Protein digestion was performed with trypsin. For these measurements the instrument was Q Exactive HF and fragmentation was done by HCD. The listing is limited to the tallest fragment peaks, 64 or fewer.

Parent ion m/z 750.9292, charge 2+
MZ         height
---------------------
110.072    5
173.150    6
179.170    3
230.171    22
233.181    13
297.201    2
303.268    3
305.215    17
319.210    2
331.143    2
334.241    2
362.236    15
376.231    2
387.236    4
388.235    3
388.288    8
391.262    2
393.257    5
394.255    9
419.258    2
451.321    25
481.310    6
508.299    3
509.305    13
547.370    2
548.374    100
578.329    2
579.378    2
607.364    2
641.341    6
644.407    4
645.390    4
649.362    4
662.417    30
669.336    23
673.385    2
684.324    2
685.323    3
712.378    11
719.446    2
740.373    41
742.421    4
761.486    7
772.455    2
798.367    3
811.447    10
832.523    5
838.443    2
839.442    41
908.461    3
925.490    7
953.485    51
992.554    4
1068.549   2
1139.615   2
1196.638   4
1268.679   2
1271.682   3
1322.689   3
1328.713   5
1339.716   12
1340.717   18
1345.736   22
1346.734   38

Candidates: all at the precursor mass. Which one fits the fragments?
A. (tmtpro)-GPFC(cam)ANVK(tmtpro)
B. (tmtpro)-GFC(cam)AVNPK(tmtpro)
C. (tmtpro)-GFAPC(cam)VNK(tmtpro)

B = (tmtpro)-GFC(cam)AVNPK(tmtpro).

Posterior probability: 99%
Ion assignments: 451.321 [y1] | 548.374 [y2] | 662.417 [y3] | 761.486 [y4] | 832.523 [y5] | 992.554 [y6] | 1139.615 [y7] | 362.236 [b1] | 509.305 [b2] | 669.336 [b3] | 740.373 [b4] | 839.442 [b5] | 953.485 [b6] | 644.407 [y3-H2O] | 645.390 [y3-NH3] | 334.241 [a1] | 481.310 [a2] | 641.341 [a3] | 712.378 [a4] | 811.447 [a5] | 925.490 [a6] | 742.421 [precursor-NH3(2+)] | 331.143 [internal C(cam)AV] | 305.215 [cleaved tag]